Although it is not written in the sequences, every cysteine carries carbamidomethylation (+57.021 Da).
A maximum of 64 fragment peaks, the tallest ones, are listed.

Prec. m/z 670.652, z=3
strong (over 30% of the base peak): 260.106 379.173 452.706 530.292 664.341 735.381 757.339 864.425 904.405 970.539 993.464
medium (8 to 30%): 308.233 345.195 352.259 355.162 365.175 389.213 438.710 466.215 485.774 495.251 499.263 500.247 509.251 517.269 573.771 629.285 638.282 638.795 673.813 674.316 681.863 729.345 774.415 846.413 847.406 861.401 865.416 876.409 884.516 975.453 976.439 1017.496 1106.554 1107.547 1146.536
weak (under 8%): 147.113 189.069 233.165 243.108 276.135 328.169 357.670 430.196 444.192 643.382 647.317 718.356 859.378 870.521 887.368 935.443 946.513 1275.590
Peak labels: 147.113 y1; 243.108 QN internal; 276.135 QF internal; 379.173 b5^2+; 389.213 y3; 444.192 b6-17^2+; 452.706 b6^2+; 466.215 b3; 499.263 y4-18; 500.247 y4-17; 509.251 b7^2+; 517.269 y4; 573.771 b8^2+; 629.285 b4; 638.282 b9^2+; 647.317 y5-17; 664.341 y5; 673.813 b10^2+; 674.316 b10^2+ iso1; 718.356 y6-17; 729.345 a5; 735.381 y6; 757.339 b5; 846.413 y7-18; 847.406 y7-17; 859.378 b13-18^2+; 864.425 y7; 876.409 a6; 887.368 b6-17; 904.405 b6; 975.453 y8-18; 976.439 y8-17; 993.464 y8; 1017.496 b7; 1106.554 y9; 1107.547 y9 iso1; 1146.536 b8; 1275.590 b9
Candidates, best first: {"[Carbamyl]-EHRYQFIEEAFQNQK": "tentative, 50%", "[Carbamyl]-EHRYQFLEEAFQNQK": "tentative, 50%"}

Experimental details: Organism of origin: Homo sapiens. Sample details: strain: U2OS; treatment: untreated; time: 0 h; extract: His10-SUMO-2 conjugate purification (denaturing). Digestion protease: trypsin. Tandem mass spectra were obtained by HCD.